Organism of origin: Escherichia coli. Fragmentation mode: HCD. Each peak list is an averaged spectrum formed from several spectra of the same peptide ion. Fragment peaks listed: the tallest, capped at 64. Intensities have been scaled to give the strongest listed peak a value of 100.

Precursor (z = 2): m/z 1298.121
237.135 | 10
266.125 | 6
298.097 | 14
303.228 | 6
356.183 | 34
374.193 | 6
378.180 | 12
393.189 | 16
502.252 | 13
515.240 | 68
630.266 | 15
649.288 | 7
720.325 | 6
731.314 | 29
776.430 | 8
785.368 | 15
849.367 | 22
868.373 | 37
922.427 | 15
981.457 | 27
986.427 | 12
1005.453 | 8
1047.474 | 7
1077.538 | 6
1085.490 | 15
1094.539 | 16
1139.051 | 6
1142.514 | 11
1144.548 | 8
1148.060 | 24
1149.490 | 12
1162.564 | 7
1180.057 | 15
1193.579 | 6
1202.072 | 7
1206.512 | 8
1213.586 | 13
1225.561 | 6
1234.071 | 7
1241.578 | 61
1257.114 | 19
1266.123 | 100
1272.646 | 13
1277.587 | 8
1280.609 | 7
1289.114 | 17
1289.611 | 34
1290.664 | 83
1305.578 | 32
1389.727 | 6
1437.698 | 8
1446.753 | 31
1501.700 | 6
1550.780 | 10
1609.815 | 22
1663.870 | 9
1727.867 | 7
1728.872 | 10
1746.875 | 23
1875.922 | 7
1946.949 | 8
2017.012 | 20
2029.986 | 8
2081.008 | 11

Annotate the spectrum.
y3 +C(+57.02)AK 378.180, y4 +H 515.240, y5 +D 630.266, y6 +T 731.314, y7 +H 868.373, y8 +L 981.457, y9 +I 1094.539, y11 +PV 1290.664, y12 +V 1389.727, y13 +G 1446.753, y14 +Y 1609.815, y15 +H 1746.875, y16 +E 1875.922, y17 +A 1946.949, y20++ +HQM(+15.99) 1180.057, b2 +HV 237.135, b3 +H 374.193, b4 +Q 502.252, b5 +M(+15.99) 649.288, b6 +A 720.325, b7 +E 849.367, b8 +H 986.427, b9 +Y 1149.490, b10 +G 1206.512, b11 +V 1305.578, b13 +PV 1501.700, b15 +IL 1727.867, b18 +HTD 2081.008, y11-H2O 1272.646, y15-H2O 1728.872, y18-CH4SO 2029.986, y20-CH4SO++ 1148.060, b3-H2O 356.183, b7-CH4SO 785.368, b8-CH4SO 922.427, b9-CH4SO 1085.490, b10-CH4SO 1142.514, b11-CH4SO 1241.578, b13-CH4SO 1437.698, b14-CH4SO 1550.780, b15-CH4SO 1663.870, b18-CH4SO 2017.012, a11 1277.587, precursor-CH4SO++ 1266.123, precursor-H2O++ 1289.114, precursor-NH3++ 1289.611, int(HQ) 266.125, int(HC(+57.02)) 298.097

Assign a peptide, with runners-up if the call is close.
HVHQM(+15.99)AEHYGVPVILHTDHC(+57.02)AK
Posterior probability: 0.99

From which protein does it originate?
Fructose-bisphosphate aldolase class 2 (fbaA, P0AB71), residues 93 to 114.